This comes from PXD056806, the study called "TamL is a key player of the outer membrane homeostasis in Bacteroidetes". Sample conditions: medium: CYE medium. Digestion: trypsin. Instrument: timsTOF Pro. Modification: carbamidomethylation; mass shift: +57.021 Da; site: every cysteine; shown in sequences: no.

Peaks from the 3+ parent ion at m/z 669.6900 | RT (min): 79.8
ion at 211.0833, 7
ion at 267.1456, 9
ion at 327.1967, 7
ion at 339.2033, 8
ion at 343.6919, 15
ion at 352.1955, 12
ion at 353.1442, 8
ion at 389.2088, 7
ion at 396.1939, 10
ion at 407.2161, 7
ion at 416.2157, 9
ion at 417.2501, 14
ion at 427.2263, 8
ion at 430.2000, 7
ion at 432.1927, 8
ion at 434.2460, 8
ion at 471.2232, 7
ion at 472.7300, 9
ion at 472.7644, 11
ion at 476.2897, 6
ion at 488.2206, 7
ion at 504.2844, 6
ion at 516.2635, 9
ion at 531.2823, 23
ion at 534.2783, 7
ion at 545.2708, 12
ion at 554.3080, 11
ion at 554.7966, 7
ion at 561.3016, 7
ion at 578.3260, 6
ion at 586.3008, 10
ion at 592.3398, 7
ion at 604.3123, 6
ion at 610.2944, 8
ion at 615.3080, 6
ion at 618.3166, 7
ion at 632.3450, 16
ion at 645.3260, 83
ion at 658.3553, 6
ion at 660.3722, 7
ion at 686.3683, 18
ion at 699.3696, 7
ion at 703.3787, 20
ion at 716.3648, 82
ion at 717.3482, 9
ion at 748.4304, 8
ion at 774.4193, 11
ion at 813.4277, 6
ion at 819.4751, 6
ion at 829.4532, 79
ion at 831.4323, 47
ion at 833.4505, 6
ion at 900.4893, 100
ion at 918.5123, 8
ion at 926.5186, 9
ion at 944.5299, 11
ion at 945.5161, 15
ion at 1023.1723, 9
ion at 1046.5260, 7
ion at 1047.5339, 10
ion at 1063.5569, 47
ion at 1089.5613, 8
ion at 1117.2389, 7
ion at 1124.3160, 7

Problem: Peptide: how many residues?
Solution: Its length is 19 residues.

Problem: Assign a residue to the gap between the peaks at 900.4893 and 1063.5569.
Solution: The residue matching the gap of 163.0676 is tyrosine (Y), residue mass 163.0633.

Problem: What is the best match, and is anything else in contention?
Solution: QVGYLAAAGLYALANNIER
Match probability: 99%

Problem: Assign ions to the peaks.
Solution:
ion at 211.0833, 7 unknown
ion at 267.1456, 9 b3-H2O
ion at 327.1967, 7 unknown
ion at 339.2033, 8 unknown
ion at 343.6919, 15 unknown
ion at 352.1955, 12 unknown
ion at 353.1442, 8 unknown
ion at 389.2088, 7 unknown
ion at 396.1939, 10 unknown
ion at 407.2161, 7 unknown
ion at 416.2157, 9 unknown
ion at 417.2501, 14 y3
ion at 427.2263, 8 unknown
ion at 430.2000, 7 b4-H2O
ion at 432.1927, 8 unknown
ion at 434.2460, 8 unknown
ion at 471.2232, 7 int. NNIE
ion at 472.7300, 9 unknown
ion at 472.7644, 11 unknown
ion at 476.2897, 6 unknown
ion at 488.2206, 7 unknown
ion at 504.2844, 6 unknown
ion at 516.2635, 9 unknown
ion at 531.2823, 23 y4
ion at 534.2783, 7 unknown
ion at 545.2708, 12 unknown
ion at 554.3080, 11 unknown
ion at 554.7966, 7 unknown
ion at 561.3016, 7 b5
ion at 578.3260, 6 unknown
ion at 586.3008, 10 unknown
ion at 592.3398, 7 unknown
ion at 604.3123, 6 unknown
ion at 610.2944, 8 unknown
ion at 615.3080, 6 b6-NH3
ion at 618.3166, 7 unknown
ion at 632.3450, 16 b6
ion at 645.3260, 83 y5
ion at 658.3553, 6 unknown
ion at 660.3722, 7 unknown
ion at 686.3683, 18 unknown
ion at 699.3696, 7 unknown
ion at 703.3787, 20 b7
ion at 716.3648, 82 y6
ion at 717.3482, 9 unknown
ion at 748.4304, 8 unknown
ion at 774.4193, 11 b8
ion at 813.4277, 6 b9-H2O
ion at 819.4751, 6 unknown
ion at 829.4532, 79 y7
ion at 831.4323, 47 b9
ion at 833.4505, 6 unknown
ion at 900.4893, 100 y8
ion at 918.5123, 8 unknown
ion at 926.5186, 9 b10-H2O
ion at 944.5299, 11 b10
ion at 945.5161, 15 unknown
ion at 1023.1723, 9 unknown
ion at 1046.5260, 7 y9-NH3
ion at 1047.5339, 10 unknown
ion at 1063.5569, 47 y9
ion at 1089.5613, 8 b11-H2O
ion at 1117.2389, 7 unknown
ion at 1124.3160, 7 unknown